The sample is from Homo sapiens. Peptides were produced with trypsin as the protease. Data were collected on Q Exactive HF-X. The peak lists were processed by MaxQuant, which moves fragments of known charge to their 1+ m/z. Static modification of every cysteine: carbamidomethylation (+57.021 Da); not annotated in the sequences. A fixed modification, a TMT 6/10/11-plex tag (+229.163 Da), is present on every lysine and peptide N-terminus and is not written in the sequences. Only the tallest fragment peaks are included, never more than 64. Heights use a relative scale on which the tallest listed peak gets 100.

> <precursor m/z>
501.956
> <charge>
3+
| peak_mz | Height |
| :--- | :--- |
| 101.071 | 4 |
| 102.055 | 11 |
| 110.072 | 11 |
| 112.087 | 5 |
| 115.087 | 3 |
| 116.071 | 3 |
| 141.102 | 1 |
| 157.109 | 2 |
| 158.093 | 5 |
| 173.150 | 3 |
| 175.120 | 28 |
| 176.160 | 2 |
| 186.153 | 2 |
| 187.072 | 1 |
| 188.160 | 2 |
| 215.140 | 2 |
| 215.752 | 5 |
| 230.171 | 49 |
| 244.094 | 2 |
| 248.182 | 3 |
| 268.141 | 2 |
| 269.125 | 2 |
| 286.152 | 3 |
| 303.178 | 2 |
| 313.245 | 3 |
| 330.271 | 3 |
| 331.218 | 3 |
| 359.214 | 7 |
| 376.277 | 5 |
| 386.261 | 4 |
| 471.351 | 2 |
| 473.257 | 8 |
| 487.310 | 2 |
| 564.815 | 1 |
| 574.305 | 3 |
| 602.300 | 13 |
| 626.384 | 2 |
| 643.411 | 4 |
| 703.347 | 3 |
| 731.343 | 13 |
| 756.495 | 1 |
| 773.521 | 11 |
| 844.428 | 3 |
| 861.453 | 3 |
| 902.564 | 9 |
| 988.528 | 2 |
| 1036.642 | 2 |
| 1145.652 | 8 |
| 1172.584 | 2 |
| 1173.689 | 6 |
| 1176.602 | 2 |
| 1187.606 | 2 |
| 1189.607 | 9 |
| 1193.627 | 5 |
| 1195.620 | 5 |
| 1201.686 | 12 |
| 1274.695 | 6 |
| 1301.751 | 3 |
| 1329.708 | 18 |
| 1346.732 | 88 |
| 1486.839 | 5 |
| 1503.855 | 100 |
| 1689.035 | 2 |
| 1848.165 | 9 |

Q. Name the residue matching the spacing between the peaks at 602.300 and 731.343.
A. Spacing 129.043 -> glutamate (E), residue mass 129.043.

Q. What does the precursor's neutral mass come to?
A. First m/z − 1.00728, then × 3: 1502.846 Da.

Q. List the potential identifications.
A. ENEELKQR
ID confidence: confident, 99%
Other possibilities: n/a

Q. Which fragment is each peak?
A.
101.071 → immonium Q
102.055 → immonium E
112.087 → immonium R-NH3
157.109 → y1-H2O
158.093 → y1-NH3
175.120 → y1
230.171 → intact tag
286.152 → y2-NH3
303.178 → y2
331.218 → a1
359.214 → b1
473.257 → b2
564.815 → y7-NH3++
574.305 → a3
602.300 → b3
643.411 → y3-NH3
703.347 → a4
731.343 → b4
756.495 → y4-NH3
773.521 → y4
844.428 → b5
902.564 → y5
1145.652 → y7
1173.689 → a6
1201.686 → b6
1503.855 → precursor

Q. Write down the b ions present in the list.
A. b1, b2, b3, b4, b5 and b6.